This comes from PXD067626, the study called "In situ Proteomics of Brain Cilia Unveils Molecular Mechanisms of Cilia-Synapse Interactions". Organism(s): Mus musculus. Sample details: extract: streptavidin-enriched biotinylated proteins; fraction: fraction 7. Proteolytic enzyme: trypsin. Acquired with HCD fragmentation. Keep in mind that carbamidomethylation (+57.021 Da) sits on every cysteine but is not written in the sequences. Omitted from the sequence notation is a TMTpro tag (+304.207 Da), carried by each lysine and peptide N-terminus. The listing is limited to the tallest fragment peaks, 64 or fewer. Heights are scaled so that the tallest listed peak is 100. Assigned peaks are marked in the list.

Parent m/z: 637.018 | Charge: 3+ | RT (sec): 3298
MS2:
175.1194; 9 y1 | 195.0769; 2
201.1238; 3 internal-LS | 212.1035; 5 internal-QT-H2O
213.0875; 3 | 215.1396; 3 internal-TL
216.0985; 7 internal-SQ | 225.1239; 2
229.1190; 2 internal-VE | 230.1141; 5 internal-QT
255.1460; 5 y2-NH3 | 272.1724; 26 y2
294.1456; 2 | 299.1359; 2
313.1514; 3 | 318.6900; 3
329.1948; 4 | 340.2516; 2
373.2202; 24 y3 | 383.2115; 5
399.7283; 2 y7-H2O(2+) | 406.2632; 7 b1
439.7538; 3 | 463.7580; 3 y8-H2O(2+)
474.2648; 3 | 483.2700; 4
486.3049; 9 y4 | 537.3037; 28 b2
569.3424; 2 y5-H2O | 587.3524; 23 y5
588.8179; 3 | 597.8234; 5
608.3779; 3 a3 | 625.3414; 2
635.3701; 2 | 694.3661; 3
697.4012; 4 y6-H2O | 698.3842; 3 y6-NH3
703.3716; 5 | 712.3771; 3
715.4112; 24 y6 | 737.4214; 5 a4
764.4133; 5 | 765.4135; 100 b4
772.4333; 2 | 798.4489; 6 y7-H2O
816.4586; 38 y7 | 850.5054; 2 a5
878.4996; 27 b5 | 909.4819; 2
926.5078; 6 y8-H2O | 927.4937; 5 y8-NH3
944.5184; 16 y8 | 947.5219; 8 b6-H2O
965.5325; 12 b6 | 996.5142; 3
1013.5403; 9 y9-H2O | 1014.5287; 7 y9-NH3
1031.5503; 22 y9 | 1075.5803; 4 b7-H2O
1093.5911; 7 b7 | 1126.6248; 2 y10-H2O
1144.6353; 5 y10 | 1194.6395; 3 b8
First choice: TMVELSQTQTLTPR (near certain)
Chemical formula: C75[13C]7H142N20[15N]2O27S | Theoretical neutral mass: 1908.0311 Da | Matched intensity: 86% | Bonds covered: 12 of 13 | Taxon: Mus musculus | Measured neutral mass: 1908.032 Da | Residues the ladder does not order: V3-E4